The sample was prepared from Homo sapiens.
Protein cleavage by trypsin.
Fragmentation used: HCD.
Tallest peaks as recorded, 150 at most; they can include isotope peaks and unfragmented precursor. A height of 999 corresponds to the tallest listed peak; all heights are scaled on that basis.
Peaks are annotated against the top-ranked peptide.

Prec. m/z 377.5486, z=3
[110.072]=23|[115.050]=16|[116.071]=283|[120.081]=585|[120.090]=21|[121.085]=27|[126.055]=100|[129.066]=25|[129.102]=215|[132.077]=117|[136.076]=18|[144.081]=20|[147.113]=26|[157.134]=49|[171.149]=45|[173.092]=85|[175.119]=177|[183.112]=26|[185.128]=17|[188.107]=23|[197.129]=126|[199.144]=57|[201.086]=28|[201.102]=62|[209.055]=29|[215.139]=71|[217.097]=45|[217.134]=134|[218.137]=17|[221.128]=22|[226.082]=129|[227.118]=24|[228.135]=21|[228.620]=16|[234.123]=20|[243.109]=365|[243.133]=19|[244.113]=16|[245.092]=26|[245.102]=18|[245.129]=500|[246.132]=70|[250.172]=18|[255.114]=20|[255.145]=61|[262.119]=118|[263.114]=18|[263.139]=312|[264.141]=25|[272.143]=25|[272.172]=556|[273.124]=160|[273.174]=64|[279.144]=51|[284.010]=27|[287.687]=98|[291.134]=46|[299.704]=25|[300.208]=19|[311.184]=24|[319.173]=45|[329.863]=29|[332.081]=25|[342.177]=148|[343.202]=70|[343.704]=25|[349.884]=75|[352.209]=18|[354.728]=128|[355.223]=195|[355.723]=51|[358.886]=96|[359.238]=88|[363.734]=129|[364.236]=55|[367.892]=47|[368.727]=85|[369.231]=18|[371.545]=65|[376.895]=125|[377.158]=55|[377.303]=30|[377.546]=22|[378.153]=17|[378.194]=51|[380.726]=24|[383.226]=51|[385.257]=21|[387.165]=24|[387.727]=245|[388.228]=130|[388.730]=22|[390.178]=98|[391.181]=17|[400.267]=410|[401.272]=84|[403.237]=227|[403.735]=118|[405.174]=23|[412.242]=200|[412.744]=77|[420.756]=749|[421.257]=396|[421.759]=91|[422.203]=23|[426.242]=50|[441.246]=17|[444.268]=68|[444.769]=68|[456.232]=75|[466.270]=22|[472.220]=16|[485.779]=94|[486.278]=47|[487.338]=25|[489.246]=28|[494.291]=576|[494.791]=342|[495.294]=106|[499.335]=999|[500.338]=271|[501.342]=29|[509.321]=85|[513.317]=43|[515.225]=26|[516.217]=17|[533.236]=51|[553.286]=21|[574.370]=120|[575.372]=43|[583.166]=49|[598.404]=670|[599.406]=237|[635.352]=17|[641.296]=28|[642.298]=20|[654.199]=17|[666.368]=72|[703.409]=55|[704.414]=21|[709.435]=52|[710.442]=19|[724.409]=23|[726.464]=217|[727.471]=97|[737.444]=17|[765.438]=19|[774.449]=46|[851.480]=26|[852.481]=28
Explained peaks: 175.119 y1 | 272.172 y2 | 400.267 y3 | 499.335 y4 | 250.172 y4^2 | 598.404 y5 | 299.704 y5^2 | 726.464 y6 | 363.734 y6^2 | 420.756 y7^2 | 494.291 y8^2 | 329.863 y8^3 | 291.134 b2 | 405.174 b3 | 533.236 b4 | 255.145 y2-NH3 | 709.435 y6-NH3 | 355.223 y6-NH3^2 | 412.242 y7-NH3^2 | 485.779 y8-NH3^2 | 273.124 b2-H2O | 387.165 b3-H2O | 515.225 b4-H2O | 116.071 a1 | 263.139 a2 | 371.545 precursor-H2O^3 | 377.546 precursor^3 | 171.149 internal VV-CO | 199.144 internal VV | 228.135 internal QV | 234.123 internal FN-CO | 243.109 internal NQ | 262.119 internal FN | 342.177 internal NQV | 390.178 internal FNQ | 441.246 internal NQVV | 489.246 internal FNQV | 120.081 immonium F | 121.085 immonium F 13C | 244.113 internal NQ 13C | 264.141 a2 13C | 273.174 y2 13C | 300.208 y5^2 13C | 355.723 y6-NH3^2 13C | 364.236 y6^2 13C | 391.181 internal FNQ 13C | 401.272 y3 13C | 412.744 y7-NH3^2 13C | 421.257 y7^2 13C | 421.759 y7^2 13C2 | 486.278 y8-NH3^2 13C | 494.791 y8^2 13C | 495.294 y8^2 13C2 | 500.338 y4 13C | 501.342 y4 13C2 | 599.406 y5 13C | 710.442 y6-NH3 13C | 727.471 y6 13C
Shortlist:
1. [+42.0106]-TFNQVVKPR [99%]
Precursor error: -0.4 ppm; Source protein: G-patch domain and KOW motifs-containing protein (GPKOW, Q92917); Position in protein: 186-194